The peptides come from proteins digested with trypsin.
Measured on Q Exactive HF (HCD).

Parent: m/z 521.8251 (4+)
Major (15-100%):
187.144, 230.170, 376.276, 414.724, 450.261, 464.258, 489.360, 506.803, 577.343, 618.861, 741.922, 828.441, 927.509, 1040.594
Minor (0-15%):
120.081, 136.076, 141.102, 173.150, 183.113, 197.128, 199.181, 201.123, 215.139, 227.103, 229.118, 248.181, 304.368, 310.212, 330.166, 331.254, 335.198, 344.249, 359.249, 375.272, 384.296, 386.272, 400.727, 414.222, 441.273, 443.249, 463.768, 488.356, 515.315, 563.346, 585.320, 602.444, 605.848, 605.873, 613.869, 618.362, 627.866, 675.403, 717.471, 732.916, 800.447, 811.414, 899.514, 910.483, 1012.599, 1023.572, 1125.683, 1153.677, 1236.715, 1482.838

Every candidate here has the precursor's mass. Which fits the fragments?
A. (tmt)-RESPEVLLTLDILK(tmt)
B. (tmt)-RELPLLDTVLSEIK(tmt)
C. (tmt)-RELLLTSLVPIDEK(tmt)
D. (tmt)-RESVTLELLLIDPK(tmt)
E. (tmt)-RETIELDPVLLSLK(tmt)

Option A.

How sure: 99%
What each peak is: {"376.276": "y1", "489.360": "y2", "602.444": "y3", "717.471": "y4", "386.272": "b1", "515.315": "b2", "828.441": "b5", "414.724": "b5^2", "927.509": "b6", "464.258": "b6^2", "1040.594": "b7", "1153.677": "b8", "577.343": "b8^2", "627.866": "b9^2", "1482.838": "b11", "741.922": "b11^2", "359.249": "y1-NH3", "585.320": "b3-NH3", "811.414": "b5-NH3", "910.483": "b6-NH3", "1023.572": "b7-NH3", "1236.715": "b9-H2O", "618.861": "b9-H2O^2", "675.403": "b10-H2O^2", "732.916": "b11-H2O^2", "800.447": "a5", "899.514": "a6", "1012.599": "a7", "1125.683": "a8", "187.144": "int LT-CO", "197.128": "int LT-H2O", "201.123": "int EV-CO", "215.139": "int LT", "227.103": "int PE", "229.118": "int EV", "330.166": "int TLD", "443.249": "int LTLD", "230.170": "whole tag"}